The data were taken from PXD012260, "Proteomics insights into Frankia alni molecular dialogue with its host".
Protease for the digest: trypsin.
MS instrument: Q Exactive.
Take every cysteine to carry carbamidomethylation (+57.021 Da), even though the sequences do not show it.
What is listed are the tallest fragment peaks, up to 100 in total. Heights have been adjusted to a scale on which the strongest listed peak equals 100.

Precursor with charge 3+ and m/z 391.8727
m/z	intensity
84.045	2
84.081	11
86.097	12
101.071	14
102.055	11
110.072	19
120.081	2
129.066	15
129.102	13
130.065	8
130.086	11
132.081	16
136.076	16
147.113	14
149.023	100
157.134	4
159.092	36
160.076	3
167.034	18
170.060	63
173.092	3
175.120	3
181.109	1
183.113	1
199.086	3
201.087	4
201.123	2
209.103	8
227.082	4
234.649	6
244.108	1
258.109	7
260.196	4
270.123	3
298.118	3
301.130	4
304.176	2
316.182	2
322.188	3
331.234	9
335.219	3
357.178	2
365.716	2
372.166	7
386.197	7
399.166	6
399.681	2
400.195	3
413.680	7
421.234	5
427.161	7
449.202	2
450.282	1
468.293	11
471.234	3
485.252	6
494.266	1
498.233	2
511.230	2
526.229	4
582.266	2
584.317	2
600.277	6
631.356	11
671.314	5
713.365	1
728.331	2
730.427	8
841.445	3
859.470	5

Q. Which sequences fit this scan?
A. WGAEVYHALK (confidence 99%)

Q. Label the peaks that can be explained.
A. 147.113 -> y1 | 260.196 -> y2 | 331.234 -> y3 | 468.293 -> y4 | 234.649 -> y4++ | 631.356 -> y5 | 316.182 -> y5++ | 730.427 -> y6 | 365.716 -> y6++ | 859.470 -> y7 | 494.266 -> y9++ | 244.108 -> b2 | 129.102 -> y1-H2O | 130.086 -> y1-NH3 | 450.282 -> y4-H2O | 421.234 -> y7-H2O++ | 386.197 -> parent-NH3+++ | 258.109 -> GAE internal | 322.188 -> HAL internal | 357.178 -> GAEV internal | 372.166 -> YHA internal | 400.195 -> VYH internal | 471.234 -> VYHA internal | 485.252 -> YHAL internal | 84.045 -> immonium E-H2O | 84.081 -> immonium K-NH3 | 86.097 -> immonium L/I | 102.055 -> immonium E | 110.072 -> immonium H | 136.076 -> immonium Y | 159.092 -> immonium W

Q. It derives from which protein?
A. Enolase (eno, Q0RCG8), residues 180 to 189.

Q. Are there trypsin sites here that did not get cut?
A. No, none.

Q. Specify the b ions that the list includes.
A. b2.